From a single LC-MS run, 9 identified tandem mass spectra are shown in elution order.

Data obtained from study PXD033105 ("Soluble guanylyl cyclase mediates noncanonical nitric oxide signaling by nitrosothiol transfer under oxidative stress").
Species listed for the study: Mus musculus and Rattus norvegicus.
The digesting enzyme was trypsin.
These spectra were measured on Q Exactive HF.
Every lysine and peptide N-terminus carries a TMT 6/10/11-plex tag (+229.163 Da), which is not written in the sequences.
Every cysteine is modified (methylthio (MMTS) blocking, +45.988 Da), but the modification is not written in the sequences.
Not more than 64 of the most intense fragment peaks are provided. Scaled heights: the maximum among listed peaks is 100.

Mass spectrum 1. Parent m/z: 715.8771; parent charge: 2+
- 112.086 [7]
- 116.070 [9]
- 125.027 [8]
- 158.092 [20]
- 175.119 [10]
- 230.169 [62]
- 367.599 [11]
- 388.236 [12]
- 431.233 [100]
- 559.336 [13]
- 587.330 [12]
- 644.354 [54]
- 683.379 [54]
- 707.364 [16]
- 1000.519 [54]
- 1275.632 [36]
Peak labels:
175.119,y1 +R
431.233,y4 +AQG
388.236,b2 +GT
587.330,b4 +AQ
644.354,b5 +G
1000.519,b8 +LQD
158.092,y1-NH3
559.336,a4
707.364,precursor-NH3²⁺
112.086,imm. R-NH3
230.169,tag ion
Match: GTAQGLQDAQGR, 90%
Formula: C55[13C]4H100N19[15N]O21
Theoretical neutral mass: 1429.7476 Da
Precursor mass error: -5.6 ppm
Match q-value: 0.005

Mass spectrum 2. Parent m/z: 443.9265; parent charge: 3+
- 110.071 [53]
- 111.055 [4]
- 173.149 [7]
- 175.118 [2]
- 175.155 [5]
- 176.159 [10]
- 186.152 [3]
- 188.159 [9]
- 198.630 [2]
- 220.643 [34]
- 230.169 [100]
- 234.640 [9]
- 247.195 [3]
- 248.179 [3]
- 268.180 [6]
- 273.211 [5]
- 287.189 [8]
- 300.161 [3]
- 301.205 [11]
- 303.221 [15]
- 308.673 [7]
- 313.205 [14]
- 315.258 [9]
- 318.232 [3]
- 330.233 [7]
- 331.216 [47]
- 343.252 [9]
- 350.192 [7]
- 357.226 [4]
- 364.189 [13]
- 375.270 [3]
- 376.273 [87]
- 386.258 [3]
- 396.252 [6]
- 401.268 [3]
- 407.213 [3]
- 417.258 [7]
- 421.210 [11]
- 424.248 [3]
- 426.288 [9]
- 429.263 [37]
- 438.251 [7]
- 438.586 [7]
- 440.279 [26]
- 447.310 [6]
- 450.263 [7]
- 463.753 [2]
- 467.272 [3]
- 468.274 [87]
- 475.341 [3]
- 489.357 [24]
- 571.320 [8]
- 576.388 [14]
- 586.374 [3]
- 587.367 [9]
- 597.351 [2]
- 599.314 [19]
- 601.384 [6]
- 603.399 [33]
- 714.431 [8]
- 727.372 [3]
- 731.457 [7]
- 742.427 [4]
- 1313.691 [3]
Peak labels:
376.273,y1 +K
489.357,y2 +I
603.399,y3 +N
731.457,y4 +Q
331.216,b1 +T
468.274,b2 +H
234.640,b2²⁺
599.314,b3 +M
300.161,b3²⁺
727.372,b4 +Q
364.189,b4²⁺
421.210,b5²⁺ +N
586.374,y3-NH3
714.431,y4-NH3
450.263,b2-H2O
303.221,a1
440.279,a2
571.320,a3
438.251,precursor-NH3³⁺
110.071,imm. H
230.169,tag ion
438.586,precursor-NH3³⁺ iso1
Match: THMQNIK, 99%
Formula: C52[13C]8H102N14[15N]2O15S
Theoretical neutral mass: 1328.7640 Da
Precursor mass error: -4.8 ppm
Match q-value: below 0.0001

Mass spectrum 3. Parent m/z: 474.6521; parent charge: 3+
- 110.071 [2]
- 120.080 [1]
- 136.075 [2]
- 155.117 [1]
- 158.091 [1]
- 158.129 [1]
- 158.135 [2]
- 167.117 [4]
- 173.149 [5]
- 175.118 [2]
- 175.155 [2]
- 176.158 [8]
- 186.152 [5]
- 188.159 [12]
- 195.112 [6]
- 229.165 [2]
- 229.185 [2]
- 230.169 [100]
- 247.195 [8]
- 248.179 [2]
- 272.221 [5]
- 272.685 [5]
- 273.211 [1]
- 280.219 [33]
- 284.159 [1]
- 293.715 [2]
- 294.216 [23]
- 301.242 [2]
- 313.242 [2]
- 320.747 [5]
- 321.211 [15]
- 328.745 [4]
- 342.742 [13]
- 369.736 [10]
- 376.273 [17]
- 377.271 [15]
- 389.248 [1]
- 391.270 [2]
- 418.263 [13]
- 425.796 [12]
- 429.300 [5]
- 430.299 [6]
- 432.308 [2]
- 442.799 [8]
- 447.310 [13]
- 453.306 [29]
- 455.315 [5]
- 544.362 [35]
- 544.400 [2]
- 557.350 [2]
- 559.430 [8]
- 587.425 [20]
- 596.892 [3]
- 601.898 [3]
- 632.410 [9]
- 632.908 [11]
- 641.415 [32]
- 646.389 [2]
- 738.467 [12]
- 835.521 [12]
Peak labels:
376.273,y1 +K
447.310,y2 +A
544.362,y3 +P
272.685,y3²⁺
641.415,y4 +P
321.211,y4²⁺
738.467,y5 +P
369.736,y5²⁺
835.521,y6 +P
418.263,y6²⁺
587.425,b1 +K
294.216,b1²⁺
342.742,b2²⁺ +P
391.270,b3²⁺ +P
429.300,y2-H2O
559.430,a1
167.117,int(PP-CO)
195.112,int(PP)
230.169,tag ion
Match: KPPPPAK, 99%
Formula: C59[13C]12H119N12[15N]3O14
Theoretical neutral mass: 1420.9375 Da
Precursor mass error: -2.1 ppm
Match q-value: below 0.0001

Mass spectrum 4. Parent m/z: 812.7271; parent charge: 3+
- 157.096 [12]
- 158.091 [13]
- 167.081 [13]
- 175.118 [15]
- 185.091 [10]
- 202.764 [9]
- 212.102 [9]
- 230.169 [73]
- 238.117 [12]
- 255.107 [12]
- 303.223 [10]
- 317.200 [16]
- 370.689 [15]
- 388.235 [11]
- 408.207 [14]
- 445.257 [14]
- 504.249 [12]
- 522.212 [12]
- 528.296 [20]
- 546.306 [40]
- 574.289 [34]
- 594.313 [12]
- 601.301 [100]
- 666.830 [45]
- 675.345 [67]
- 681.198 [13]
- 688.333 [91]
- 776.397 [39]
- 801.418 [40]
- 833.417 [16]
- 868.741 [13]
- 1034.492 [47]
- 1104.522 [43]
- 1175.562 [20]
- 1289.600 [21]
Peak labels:
175.118,y1 +R
504.249,y5
601.301,y6 +P
688.333,y7 +S
801.418,y8 +L
1104.522,y11 +SSE
1175.562,y12 +A
1289.600,y13 +N
317.200,b1 +S
388.235,b2 +A
445.257,b3 +G
546.306,b4 +T
675.345,b5 +E
776.397,b6 +T
833.417,b7 +G
1034.492,b9 +SN
158.091,y1-NH3
528.296,b4-H2O
157.096,int(SP-CO)
167.081,int(SP-H2O)
185.091,int(SP)
230.169,tag ion
Match: SAGTETGSNINASSELSPSAGNR, 99%
Formula: C94[13C]4H163N30[15N]O41
Theoretical neutral mass: 2435.1727 Da
Precursor mass error: -5.4 ppm
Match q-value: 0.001

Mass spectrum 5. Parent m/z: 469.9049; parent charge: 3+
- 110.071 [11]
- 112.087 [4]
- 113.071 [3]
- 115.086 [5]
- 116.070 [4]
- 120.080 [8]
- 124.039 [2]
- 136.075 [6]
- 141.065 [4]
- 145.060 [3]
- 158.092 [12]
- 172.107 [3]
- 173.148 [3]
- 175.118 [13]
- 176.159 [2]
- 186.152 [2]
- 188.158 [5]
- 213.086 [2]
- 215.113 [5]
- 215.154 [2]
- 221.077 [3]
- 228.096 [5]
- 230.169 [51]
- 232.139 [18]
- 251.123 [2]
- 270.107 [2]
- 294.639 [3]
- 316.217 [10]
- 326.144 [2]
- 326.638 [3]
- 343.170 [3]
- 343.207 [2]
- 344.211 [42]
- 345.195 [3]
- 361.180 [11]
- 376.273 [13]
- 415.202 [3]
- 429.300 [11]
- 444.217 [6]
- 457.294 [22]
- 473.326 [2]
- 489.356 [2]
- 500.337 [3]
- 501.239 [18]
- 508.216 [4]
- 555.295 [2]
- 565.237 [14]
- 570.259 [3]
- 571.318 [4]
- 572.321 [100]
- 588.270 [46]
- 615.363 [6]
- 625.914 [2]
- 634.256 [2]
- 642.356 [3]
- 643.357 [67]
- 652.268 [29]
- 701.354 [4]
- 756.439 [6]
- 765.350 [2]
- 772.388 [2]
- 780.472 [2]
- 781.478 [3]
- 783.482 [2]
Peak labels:
175.118,y1 +R
232.139,y2 +G
361.180,y3 +E
508.216,y4 +M[Oxidation]
565.237,y5 +G
652.268,y6 +S
326.638,y6²⁺
765.350,y7 +L
344.211,b1 +N
457.294,b2 +I
572.321,b3 +D
643.357,b4 +A
756.439,b5 +L
158.092,y1-NH3
215.113,y2-NH3
343.170,y3-H2O
444.217,y4-CH4SO
501.239,y5-CH4SO
588.270,y6-CH4SO
634.256,y6-H2O
294.639,y6-CH4SO²⁺
701.354,y7-CH4SO
772.388,y8-CH4SO
555.295,b3-NH3
316.217,a1
429.300,a2
615.363,a4
145.060,int(SG)
112.087,imm. R-NH3
230.169,tag ion
Match: NIDALSGM[Oxidation]EGR, 99%
Formula: C54[13C]4H99N16[15N]O21S
Theoretical neutral mass: 1406.7027 Da
Precursor mass error: -7.0 ppm
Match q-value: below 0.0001

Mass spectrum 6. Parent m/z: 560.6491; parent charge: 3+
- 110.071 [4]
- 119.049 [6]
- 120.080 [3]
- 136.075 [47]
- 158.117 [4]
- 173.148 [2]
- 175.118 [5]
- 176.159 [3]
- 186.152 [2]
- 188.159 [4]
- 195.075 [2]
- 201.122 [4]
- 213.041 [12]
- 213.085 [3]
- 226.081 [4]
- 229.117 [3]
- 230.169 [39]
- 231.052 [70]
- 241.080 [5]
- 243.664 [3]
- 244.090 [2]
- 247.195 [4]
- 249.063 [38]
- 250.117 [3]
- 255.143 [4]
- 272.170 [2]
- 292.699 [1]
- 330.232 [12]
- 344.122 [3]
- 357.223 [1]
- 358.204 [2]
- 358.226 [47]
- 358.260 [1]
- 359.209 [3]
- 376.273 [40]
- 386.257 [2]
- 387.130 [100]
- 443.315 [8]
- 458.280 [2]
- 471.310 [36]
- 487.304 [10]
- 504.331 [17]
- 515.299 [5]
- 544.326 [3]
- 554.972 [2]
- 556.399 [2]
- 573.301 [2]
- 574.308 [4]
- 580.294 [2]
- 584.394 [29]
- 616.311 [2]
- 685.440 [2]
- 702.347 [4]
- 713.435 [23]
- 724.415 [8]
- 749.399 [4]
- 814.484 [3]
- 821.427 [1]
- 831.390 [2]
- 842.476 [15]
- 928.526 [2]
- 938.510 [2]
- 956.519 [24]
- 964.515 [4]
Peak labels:
376.273,y1 +K
504.331,y2 +Q
724.415,y4 +YG
358.226,b1 +Q
471.310,b2 +I
584.394,b3 +L
713.435,b4 +E
842.476,b5 +E
956.519,b6 +N
358.260,y1-H2O
487.304,y2-NH3
544.326,y3-NH3
821.427,y5-NH3
938.510,b6-H2O
330.232,a1
443.315,a2
556.399,a3
685.440,a4
814.484,a5
928.526,a6
554.972,precursor-NH3³⁺
226.081,int(EN-H2O)
244.090,int(EN)
136.075,imm. Y
230.169,tag ion
Match: QILEENYGQK, 99%
Formula: C69[13C]8H124N16[15N]2O23
Theoretical neutral mass: 1678.9296 Da
Precursor mass error: -2.4 ppm
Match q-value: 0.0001

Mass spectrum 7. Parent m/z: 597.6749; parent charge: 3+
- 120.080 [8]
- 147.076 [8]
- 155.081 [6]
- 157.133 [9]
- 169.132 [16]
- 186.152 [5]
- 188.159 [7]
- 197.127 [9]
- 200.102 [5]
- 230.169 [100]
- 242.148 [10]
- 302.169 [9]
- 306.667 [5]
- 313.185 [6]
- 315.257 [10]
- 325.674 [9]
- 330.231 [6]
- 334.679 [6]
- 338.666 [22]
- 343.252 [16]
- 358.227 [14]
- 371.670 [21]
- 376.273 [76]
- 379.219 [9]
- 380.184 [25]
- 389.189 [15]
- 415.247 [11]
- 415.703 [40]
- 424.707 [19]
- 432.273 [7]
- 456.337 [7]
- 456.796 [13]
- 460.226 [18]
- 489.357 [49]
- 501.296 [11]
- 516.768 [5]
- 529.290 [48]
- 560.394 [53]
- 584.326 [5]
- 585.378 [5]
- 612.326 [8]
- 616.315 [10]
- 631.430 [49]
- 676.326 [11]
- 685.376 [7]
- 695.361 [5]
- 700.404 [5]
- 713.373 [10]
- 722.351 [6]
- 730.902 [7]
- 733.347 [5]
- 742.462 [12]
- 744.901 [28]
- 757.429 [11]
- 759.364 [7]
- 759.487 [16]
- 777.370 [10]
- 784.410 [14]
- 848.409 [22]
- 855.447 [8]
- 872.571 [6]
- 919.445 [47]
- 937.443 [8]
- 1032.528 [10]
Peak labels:
376.273,y1 +K
489.357,y2 +L
560.394,y3 +A
631.430,y4 +A
759.487,y5 +Q
872.571,y6 +L
358.227,b1 +Q
415.247,b2 +G
529.290,b3 +N
676.326,b4 +M[Oxidation]
777.370,b5 +T
848.409,b6 +A
919.445,b7 +A
1032.528,b8 +L
742.462,y5-NH3
612.326,b4-CH4SO
713.373,b5-CH4SO
759.364,b5-H2O
784.410,b6-CH4SO
855.447,b7-CH4SO
330.231,a1
501.296,a3
200.102,int(QA)
242.148,int(LQ)
313.185,int(ALQ)
230.169,tag ion
Match: QGNM[Oxidation]TAALQAALK, 99%
Formula: C71[13C]8H137N19[15N]2O23S
Theoretical neutral mass: 1790.0126 Da
Precursor mass error: -5.4 ppm
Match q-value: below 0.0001

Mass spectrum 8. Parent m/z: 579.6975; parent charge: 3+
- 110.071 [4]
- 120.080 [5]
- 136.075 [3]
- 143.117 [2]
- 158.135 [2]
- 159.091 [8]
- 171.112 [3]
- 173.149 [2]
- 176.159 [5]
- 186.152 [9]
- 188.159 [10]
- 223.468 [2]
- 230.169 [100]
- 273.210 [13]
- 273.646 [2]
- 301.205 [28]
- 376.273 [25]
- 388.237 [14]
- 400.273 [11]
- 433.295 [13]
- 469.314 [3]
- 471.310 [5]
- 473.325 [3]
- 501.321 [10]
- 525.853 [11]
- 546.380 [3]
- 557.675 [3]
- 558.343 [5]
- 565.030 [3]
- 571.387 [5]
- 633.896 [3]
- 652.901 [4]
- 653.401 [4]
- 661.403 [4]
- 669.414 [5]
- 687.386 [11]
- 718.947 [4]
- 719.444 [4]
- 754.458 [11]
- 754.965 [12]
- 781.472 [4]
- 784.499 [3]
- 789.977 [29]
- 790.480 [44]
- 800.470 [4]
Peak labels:
376.273,y1 +K
433.295,y2 +G
469.314,y4²⁺ +FK
525.853,y5²⁺ +I
633.896,y7²⁺ +SE
669.414,y8²⁺ +A
718.947,y9²⁺ +V
301.205,b1 +A
400.273,b2 +V
471.310,b3 +A
558.343,b4 +S
687.386,b5 +E
800.470,b6 +I
652.901,b8²⁺ +FK
273.210,a1
120.080,imm. F
230.169,tag ion
653.401,b8²⁺ iso1
719.444,y9²⁺ iso1
Match: AVASEIFKGK, 99%
Formula: C72[13C]12H140N15[15N]3O20
Theoretical neutral mass: 1736.0805 Da
Precursor mass error: -5.6 ppm
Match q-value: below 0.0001

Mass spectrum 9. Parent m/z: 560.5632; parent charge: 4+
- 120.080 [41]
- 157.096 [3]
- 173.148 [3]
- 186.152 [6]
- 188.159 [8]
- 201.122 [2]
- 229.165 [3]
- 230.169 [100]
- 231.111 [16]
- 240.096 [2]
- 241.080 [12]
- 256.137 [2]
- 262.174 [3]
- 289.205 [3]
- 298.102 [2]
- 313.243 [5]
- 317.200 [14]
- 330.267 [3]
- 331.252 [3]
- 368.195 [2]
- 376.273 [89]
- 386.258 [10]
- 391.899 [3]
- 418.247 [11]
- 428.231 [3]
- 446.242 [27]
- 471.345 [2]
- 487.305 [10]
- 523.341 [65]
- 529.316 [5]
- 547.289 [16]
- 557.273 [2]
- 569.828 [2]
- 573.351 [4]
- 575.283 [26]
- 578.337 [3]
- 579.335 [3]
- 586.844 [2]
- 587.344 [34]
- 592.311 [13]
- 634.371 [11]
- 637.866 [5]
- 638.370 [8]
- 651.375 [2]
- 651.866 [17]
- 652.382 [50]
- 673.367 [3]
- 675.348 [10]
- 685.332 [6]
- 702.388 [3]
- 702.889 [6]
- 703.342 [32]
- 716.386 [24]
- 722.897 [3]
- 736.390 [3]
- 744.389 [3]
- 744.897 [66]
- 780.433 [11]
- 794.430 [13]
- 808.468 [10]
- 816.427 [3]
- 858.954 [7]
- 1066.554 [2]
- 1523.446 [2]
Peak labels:
376.273,y1 +K
523.341,y2 +F
262.174,y2²⁺
652.382,y3 +E
808.468,y5 +GV
1066.554,y7 +EE
317.200,b1 +S
446.242,b2 +E
575.283,b3 +E
703.342,b4 +Q
816.427,b5 +L
587.344,b6²⁺ +K
651.866,b7²⁺ +E
716.386,b8²⁺ +E
744.897,b9²⁺ +G
794.430,b10²⁺ +V
858.954,b11²⁺ +E
634.371,y3-H2O
428.231,b2-H2O
557.273,b3-H2O
685.332,b4-H2O
578.337,b6-H2O²⁺
736.390,b9-NH3²⁺
289.205,a1
418.247,a2
547.289,a3
675.348,a4
157.096,int(GV)
471.345,int(LK)
487.305,int(KE)
673.367,int(KEEG)
120.080,imm. F
230.169,tag ion
Match: SEEQLKEEGVEFK, 99%
Formula: C91[13C]12H166N19[15N]3O32
Theoretical neutral mass: 2238.2352 Da
Precursor mass error: -5.1 ppm
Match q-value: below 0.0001